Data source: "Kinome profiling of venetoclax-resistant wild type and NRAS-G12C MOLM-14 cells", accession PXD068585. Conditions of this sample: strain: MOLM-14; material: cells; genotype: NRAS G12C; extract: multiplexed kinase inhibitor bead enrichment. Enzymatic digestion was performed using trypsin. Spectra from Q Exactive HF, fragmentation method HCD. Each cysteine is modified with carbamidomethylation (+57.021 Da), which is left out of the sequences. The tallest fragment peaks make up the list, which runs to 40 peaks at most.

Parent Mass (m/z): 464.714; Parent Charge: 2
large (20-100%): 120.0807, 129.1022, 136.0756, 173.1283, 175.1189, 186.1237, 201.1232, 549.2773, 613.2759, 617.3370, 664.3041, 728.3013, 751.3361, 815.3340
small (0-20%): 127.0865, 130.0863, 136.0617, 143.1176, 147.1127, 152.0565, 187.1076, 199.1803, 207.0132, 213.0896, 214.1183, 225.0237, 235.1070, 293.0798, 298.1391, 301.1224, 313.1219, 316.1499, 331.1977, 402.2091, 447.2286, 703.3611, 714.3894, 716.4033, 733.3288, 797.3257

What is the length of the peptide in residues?
It contains 8 residues.

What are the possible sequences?
ISDFGM[Oxidation]SR
Confidence in the match: 0.99

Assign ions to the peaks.
y1 at 175.1189 | y5 at 613.2759 | y6 at 728.3013 | y7 at 815.3340 | b2 at 201.1232 | b3 at 316.1499 | y4-CH4SO at 402.2091 | y5-CH4SO at 549.2773 | y6-CH4SO at 664.3041 | y7-CH4SO at 751.3361 | y7-H2O at 797.3257 | b3-H2O at 298.1391 | a2 at 173.1283 | imm F at 120.0807

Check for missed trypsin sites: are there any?
The peptide contains none.

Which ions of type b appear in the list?
b2 and b3.